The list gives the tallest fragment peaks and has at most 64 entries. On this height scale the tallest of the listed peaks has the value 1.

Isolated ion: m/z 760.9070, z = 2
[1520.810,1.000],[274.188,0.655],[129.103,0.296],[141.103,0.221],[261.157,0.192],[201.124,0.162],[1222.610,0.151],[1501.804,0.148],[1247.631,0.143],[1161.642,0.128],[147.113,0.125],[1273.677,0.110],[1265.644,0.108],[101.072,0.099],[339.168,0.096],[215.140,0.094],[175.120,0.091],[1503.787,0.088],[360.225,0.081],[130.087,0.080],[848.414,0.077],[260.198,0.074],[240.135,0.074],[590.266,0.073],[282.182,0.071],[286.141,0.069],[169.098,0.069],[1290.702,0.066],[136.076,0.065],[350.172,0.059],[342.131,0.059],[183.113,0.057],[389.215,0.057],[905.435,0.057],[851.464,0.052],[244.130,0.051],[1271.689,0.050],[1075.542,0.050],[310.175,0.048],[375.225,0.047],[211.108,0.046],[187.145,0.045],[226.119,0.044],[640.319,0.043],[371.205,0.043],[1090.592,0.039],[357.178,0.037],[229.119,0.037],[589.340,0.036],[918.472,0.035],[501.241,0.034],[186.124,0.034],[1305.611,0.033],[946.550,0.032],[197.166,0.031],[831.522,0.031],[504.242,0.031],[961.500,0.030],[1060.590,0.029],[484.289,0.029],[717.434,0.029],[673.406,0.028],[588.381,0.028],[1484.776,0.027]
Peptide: K[Carbamidomethyl]LFNLSKEDDVR 80% / [Carbamidomethyl]-KLFNLSKEDDVR 10%
Too few site-determining ions to place the modification firmly.
Species: Mus musculus | Precursor neutral mass: 1519.799 Da
Ions assigned for the first candidate: 175.120 -> y(1) +R | 274.188 -> y(2) +V | 389.215 -> y(3) +D | 504.242 -> y(4) +D | 848.414 -> y(7) +SKE | 961.500 -> y(8) +L | 1075.542 -> y(9) +N | 1222.610 -> y(10) +F | 673.406 -> b(5) | 1247.631 -> b(10) | 371.205 -> y(3)-H2O | 282.182 -> b(2)-NH3 | 1520.810 -> prec

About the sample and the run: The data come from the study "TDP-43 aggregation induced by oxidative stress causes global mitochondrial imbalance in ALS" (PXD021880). The sample derives from Mus musculus. For digestion, trypsin was used. Spectrometer: Q Exactive HF. Charge deconvolution was applied to those fragments whose charge was readable.